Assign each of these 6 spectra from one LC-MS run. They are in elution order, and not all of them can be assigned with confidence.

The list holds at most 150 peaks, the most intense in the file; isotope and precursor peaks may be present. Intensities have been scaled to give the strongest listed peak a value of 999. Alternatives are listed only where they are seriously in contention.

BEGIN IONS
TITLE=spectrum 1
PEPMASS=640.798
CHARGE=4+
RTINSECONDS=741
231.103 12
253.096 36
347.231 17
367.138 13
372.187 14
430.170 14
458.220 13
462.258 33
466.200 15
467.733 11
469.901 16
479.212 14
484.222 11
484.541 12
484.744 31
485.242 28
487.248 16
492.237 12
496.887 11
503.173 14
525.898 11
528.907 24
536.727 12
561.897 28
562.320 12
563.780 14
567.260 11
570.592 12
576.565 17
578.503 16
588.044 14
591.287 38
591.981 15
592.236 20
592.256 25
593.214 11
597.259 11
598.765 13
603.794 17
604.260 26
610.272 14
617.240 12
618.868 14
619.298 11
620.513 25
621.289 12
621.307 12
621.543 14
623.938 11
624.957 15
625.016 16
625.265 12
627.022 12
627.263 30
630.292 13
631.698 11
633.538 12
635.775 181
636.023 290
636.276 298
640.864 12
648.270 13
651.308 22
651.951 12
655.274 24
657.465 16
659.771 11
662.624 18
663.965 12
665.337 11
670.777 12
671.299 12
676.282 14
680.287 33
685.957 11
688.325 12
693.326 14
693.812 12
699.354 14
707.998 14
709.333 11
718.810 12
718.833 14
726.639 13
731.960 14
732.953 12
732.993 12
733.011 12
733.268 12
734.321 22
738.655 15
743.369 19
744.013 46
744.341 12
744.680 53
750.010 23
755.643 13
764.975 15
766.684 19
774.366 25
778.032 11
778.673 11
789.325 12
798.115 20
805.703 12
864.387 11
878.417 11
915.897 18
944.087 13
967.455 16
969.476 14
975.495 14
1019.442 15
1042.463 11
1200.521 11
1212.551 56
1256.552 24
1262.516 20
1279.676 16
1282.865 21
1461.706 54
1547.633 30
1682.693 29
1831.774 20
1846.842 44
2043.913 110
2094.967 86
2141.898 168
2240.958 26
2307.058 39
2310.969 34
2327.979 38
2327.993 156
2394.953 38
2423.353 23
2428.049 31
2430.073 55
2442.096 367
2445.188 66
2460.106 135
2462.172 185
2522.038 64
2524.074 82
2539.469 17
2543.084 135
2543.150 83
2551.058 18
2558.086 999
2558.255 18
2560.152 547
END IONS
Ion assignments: 253.096 (b2), 367.138 (b3), 372.187 (y6²⁺), 466.200 (b4), 484.744 (y8²⁺), 485.242 (y8²⁺ 13C), 487.248 (y4-H2O), 563.780 (y10²⁺), 592.256 (b6-H3PO4), 598.765 (b11²⁺), 743.369 (y6), 1019.442 (b19-H2O²⁺), 1461.706 (y13), 2094.967 (y19), 2560.152 (parent)
First choice: DHNVGS[Phospho]PPKSPTHASPQHTQTEK
Estimated confidence: 65%
Alternatives: DHNVGSPPKS[Phospho]PTHASPQHTQTEK - 25%
Positional isomers that this scan does not fully resolve.

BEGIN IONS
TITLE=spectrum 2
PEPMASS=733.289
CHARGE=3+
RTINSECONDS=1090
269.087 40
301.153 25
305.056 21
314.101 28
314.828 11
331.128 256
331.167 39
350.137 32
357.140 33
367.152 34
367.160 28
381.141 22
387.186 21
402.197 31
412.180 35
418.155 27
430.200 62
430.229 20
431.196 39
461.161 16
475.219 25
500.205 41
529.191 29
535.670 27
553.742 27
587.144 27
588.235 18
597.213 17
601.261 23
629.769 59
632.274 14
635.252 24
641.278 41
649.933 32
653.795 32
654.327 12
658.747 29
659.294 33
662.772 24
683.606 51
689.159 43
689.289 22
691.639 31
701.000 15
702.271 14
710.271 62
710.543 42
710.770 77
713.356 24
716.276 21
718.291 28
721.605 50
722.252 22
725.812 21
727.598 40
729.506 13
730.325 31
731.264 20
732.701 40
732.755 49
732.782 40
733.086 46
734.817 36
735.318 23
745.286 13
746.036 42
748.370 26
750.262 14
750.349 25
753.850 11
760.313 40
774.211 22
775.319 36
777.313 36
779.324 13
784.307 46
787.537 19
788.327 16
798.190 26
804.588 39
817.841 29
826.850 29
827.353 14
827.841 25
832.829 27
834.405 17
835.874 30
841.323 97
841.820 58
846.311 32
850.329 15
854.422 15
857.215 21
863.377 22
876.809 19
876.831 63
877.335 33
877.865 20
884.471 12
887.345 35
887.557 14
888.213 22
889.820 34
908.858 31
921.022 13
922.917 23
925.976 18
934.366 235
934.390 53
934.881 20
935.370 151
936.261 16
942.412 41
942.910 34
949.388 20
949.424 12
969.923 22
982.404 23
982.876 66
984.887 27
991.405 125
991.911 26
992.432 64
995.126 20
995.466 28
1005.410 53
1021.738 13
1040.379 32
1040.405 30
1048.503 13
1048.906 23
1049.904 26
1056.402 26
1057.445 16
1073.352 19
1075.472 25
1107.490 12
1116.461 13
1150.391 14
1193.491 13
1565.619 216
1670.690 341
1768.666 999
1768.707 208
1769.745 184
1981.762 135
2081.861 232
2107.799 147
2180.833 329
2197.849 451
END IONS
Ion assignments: 301.153 (y5-NH3²⁺), 314.101 (b3-NH3), 331.128 (b3), 350.137 (int. SDF), 402.197 (a4), 412.180 (b4-H2O), 418.155 (int. SENS), 430.200 (b4), 475.219 (y8²⁺), 500.205 (b5-NH3), 710.271 (y12²⁺), 710.770 (y12²⁺ 13C), 779.324 (b7), 834.405 (y7), 841.323 (y14²⁺), 841.820 (y14²⁺ 13C), 934.366 (y16²⁺), 942.412 (y17-H3PO4²⁺), 942.910 (y17-H3PO4²⁺ 13C), 949.424 (y8), 982.404 (y17-H2O²⁺), 982.876 (y17-NH3²⁺), 991.405 (y17²⁺), 991.911 (y17²⁺ 13C), 1040.405 (y18-NH3²⁺), 1048.906 (y18²⁺), 1670.690 (y15-H3PO4), 1768.666 (y15), 1769.745 (y16-H3PO4), 1981.762 (y17), 2197.849 (parent)
First choice: TDNVSDFSESS[Phospho]DSENSNKR
Estimated confidence: 30%
Alternatives: TDNVSDFSES[Phospho]SDSENSNKR - 25%; TDNVSDFS[Phospho]ESSDSENSNKR - 20%; TDNVSDFSESSDSENS[Phospho]NKR - 10%
Positional isomers that this scan does not fully resolve.

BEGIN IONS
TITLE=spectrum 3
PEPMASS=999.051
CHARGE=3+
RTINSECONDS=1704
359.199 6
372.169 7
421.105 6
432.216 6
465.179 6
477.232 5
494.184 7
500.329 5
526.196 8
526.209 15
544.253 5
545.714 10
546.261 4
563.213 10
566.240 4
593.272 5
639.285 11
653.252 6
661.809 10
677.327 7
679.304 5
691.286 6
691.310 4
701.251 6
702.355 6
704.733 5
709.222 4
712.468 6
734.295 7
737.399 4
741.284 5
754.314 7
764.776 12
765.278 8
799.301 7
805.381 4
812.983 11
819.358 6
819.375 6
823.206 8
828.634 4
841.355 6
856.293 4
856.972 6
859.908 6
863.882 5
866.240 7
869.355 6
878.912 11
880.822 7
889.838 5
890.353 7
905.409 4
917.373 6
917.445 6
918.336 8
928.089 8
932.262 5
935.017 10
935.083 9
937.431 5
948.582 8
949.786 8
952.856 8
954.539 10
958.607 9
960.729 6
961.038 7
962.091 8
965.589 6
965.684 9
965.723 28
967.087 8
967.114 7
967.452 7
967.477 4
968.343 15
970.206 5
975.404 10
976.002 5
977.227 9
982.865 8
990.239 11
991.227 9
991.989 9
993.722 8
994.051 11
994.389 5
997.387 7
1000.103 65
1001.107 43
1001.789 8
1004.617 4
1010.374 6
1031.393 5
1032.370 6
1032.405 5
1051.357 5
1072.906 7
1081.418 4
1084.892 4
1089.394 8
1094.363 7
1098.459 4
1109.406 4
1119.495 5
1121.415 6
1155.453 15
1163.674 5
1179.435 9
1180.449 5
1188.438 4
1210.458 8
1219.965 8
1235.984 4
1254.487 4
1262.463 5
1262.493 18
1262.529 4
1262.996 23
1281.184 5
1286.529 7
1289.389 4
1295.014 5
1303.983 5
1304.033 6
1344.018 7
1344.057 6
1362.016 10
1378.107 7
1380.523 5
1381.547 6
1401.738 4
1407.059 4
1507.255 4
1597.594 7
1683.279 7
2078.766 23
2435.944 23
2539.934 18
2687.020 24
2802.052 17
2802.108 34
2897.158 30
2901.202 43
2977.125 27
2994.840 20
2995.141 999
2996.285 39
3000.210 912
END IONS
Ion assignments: 359.199 (y3), 526.209 (y4), 563.213 (b5), 639.285 (y5), 691.310 (b6), 734.295 (y12²⁺), 754.314 (y6), 764.776 (b14²⁺), 765.278 (b14²⁺ 13C), 799.301 (b15-H2O²⁺), 819.358 (b7), 869.355 (b17-H3PO4²⁺), 880.822 (b16-H2O²⁺), 889.838 (b16²⁺), 890.353 (y16²⁺), 917.373 (y7), 918.336 (b17²⁺), 1031.393 (y18²⁺), 1119.495 (y10-H3PO4), 1121.415 (b20²⁺), 1295.014 (y23-H2O²⁺), 1303.983 (y23²⁺), 1362.016 (b25-H3PO4²⁺), 1380.523 (y11), 1597.594 (b15-H2O), 2078.766 (b19), 2995.141 (parent)
First choice: WSDSSKQDDS[Phospho]PSGASYGQDYDLS[Phospho]PSR
Estimated confidence: 15%
Alternatives: WS[Phospho]DSSKQDDSPSGASYGQDYDLS[Phospho]PSR - 10%; WSDS[Phospho]SKQDDSPSGASYGQDYDLS[Phospho]PSR - 5%; WSDSS[Phospho]KQDDSPSGASYGQDYDLS[Phospho]PSR - 5%
Positional isomers that this scan does not fully resolve.

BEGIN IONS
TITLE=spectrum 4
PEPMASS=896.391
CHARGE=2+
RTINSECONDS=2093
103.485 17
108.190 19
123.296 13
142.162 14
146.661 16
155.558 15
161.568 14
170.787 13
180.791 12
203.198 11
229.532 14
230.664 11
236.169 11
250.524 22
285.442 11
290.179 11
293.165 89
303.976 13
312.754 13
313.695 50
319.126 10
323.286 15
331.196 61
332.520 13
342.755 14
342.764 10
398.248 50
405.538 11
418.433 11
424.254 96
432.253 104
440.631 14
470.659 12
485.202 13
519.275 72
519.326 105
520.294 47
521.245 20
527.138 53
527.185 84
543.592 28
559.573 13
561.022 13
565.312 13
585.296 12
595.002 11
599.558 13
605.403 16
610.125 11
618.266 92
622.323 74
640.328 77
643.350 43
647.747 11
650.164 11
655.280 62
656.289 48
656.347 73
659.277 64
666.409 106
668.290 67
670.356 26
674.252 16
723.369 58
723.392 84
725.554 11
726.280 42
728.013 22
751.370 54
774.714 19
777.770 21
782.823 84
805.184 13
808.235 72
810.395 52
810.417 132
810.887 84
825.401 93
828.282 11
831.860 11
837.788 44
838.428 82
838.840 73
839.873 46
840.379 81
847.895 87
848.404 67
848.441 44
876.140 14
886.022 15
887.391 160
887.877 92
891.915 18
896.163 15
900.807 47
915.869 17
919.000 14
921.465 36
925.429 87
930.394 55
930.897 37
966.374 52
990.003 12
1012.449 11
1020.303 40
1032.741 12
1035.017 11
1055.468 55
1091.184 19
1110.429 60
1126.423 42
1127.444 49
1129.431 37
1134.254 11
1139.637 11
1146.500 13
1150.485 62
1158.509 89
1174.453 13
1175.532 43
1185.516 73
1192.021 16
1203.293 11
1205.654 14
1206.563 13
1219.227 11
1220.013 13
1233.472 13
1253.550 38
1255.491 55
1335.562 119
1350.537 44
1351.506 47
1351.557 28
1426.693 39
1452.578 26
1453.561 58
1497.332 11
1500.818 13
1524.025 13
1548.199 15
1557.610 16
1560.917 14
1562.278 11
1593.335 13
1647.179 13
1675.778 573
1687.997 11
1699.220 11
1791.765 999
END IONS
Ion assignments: 331.196 (y3), 424.254 (b5-H3PO4), 519.275 (y5), 640.328 (b7-H3PO4), 723.369 (y7), 726.280 (y13²⁺), 782.823 (y14²⁺), 810.395 (y8), 887.391 (parent-H2O²⁺), 887.877 (parent-NH3²⁺), 925.429 (y9), 1126.423 (b11), 1175.532 (b12-H3PO4), 1255.491 (b12-H2O), 1791.765 (parent)
First choice: GGLLT[Phospho]SEEDSGFSTSPK
Estimated confidence: 65%
Alternatives: GGLLTS[Phospho]EEDSGFSTSPK - 30%
Positional isomers that this scan does not fully resolve.

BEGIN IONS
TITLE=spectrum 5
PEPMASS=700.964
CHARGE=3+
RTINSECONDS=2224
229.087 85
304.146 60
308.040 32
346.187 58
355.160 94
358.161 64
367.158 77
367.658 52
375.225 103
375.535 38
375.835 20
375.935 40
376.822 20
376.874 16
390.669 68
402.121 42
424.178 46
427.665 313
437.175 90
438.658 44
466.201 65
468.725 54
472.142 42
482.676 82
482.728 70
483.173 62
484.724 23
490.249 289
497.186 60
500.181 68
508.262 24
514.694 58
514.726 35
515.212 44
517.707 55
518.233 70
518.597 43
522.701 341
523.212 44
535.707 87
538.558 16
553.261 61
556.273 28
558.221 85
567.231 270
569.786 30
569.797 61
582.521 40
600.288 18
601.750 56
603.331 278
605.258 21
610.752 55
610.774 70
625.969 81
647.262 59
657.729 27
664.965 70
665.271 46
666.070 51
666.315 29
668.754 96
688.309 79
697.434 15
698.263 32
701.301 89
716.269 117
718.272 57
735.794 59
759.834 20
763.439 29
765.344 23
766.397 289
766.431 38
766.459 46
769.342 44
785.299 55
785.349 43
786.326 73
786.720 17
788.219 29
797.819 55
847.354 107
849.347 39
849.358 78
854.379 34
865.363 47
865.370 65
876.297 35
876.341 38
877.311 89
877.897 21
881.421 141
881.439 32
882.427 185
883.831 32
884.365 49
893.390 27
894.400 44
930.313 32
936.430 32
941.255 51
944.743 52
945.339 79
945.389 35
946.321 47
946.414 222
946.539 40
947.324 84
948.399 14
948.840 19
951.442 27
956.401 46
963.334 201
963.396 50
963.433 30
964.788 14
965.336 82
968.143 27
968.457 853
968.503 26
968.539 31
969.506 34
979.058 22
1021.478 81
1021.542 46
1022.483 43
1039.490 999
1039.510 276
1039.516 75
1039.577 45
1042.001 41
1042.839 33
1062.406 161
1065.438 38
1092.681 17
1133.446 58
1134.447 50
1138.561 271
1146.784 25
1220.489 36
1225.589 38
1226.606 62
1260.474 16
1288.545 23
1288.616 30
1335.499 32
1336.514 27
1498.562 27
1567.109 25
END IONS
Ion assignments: 304.146 (b3-H3PO4), 375.225 (y3), 402.121 (b3), 438.658 (b7²⁺), 482.728 (b9-H3PO4²⁺), 484.724 (y8²⁺), 490.249 (y4), 497.186 (b4-H2O), 518.233 (b10-H3PO4²⁺), 522.701 (b9-H2O²⁺), 558.221 (b10-H2O²⁺), 567.231 (b10²⁺), 569.786 (y10²⁺), 603.331 (y5), 610.752 (b11²⁺), 698.263 (b6-H2O), 716.269 (b6), 766.397 (y6), 785.349 (y14-NH3²⁺), 797.819 (b14-NH3²⁺), 865.363 (b8-H3PO4), 876.297 (b7), 881.421 (y7), 945.339 (b8-H2O), 946.321 (b8-NH3), 951.442 (y8-NH3), 963.334 (b8), 968.457 (y8), 1021.478 (y9-H2O), 1022.483 (y9-H2O 13C), 1039.490 (y9), 1062.406 (b9), 1133.446 (b10), 1134.447 (b10 13C), 1138.561 (y10), 1220.489 (b11), 1225.589 (y11), 1335.499 (b12), 1336.514 (b12 13C), 1498.562 (b13)
First choice: S[Phospho]PHISNC[Carbamidomethyl]SVASDYLDLDK
Estimated confidence: 85%
Alternatives: SPHIS[Phospho]NC[Carbamidomethyl]SVASDYLDLDK - 5%
Positional isomers that this scan does not fully resolve.

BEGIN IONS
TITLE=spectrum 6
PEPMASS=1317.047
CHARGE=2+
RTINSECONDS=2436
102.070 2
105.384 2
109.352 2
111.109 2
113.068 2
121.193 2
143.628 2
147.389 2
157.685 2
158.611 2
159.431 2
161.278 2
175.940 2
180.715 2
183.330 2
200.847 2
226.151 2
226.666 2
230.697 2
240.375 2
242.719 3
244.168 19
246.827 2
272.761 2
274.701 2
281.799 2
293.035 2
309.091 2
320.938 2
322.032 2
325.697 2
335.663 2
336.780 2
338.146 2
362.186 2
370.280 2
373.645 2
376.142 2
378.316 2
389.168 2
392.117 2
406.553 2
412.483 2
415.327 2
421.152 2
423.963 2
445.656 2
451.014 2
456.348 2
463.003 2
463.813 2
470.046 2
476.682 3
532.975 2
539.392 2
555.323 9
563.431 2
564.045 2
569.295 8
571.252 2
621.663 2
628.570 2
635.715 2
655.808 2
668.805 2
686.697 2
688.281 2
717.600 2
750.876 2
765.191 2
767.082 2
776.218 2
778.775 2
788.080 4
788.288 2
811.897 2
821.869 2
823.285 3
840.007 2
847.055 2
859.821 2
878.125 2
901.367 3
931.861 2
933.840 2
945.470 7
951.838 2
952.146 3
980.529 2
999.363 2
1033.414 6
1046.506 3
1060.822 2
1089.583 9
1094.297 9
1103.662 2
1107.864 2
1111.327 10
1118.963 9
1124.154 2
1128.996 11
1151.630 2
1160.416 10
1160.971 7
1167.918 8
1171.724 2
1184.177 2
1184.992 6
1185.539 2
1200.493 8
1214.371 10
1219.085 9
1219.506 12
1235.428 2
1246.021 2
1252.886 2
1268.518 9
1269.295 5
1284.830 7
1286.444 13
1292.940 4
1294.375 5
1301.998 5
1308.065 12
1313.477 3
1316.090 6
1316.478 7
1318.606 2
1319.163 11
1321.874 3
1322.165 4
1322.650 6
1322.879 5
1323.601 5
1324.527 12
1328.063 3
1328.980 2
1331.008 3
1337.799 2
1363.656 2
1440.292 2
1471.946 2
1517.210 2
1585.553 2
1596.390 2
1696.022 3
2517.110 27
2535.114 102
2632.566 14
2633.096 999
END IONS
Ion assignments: 244.168 (y2), 788.288 (b6), 901.367 (b7), 1286.444 (b10), 1308.065 (parent-H2O²⁺), 2633.096 (parent)
First choice: S[Phospho]FSKEELMSS[Phospho]DLEETAGSTSIPK
Estimated confidence: 10%
Alternatives: S[Phospho]FS[Phospho]KEELMSSDLEETAGSTSIPK - 5%; SFS[Phospho]KEELMSS[Phospho]DLEETAGSTSIPK - 5%; S[Phospho]FSKEELMS[Phospho]SDLEETAGSTSIPK - 5%
Positional isomers that this scan does not fully resolve.

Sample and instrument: The biological source of the sample is Homo sapiens. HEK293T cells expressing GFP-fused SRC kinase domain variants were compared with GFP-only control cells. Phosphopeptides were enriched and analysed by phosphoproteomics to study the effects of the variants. The sample: strain: HEK293T; material: cell lysate; extract: TiO2 phosphopeptide enrichment; genotype: GFP only (control). For digestion, trypsin was used.